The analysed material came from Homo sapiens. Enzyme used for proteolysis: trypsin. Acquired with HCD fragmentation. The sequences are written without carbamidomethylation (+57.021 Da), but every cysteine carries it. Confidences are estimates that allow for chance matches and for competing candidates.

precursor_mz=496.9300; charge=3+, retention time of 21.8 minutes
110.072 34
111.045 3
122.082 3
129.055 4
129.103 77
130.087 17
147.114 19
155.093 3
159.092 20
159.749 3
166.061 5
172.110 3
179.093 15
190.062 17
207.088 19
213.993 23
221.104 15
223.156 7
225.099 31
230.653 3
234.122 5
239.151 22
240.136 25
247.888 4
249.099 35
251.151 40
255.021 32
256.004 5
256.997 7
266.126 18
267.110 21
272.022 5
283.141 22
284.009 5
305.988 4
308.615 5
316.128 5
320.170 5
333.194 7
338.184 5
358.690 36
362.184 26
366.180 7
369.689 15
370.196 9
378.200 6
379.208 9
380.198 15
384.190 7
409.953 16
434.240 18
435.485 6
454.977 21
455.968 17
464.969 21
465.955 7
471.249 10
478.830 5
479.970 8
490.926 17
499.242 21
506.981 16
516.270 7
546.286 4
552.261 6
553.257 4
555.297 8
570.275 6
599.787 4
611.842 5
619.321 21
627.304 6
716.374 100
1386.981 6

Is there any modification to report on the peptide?
Yes, this peptide carries acetylation on the N-terminus.

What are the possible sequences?
#1 (ac)-SHLHQKPGQTWK (99%)

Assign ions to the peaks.
716.374	y6
129.103	y1-H2O
251.151	int. HL
358.690	y6^2+
249.099	b2-H2O
110.072	imm. H
362.184	b3-H2O
283.141	int. PGQ
267.110	b2
499.242	b4-H2O
619.321	y5
159.092	imm. W
147.114	y1
266.126	int. HQ
434.240	y3
490.926	prec-H2O^3+
130.087	y1-NH3
380.198	b3
379.208	int. LHQ
555.297	y9^2+
384.190	int. PGQT
333.194	y2
516.270	int. HLHQ
223.156	int. HL-CO
627.304	b5-H2O
378.200	b6-H2O^2+
611.842	y10^2+
546.286	y9-H2O^2+

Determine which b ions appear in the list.
b2 and b3.

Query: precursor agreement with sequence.
From the calculated m/z, 496.9284, an error of +3.2 ppm follows.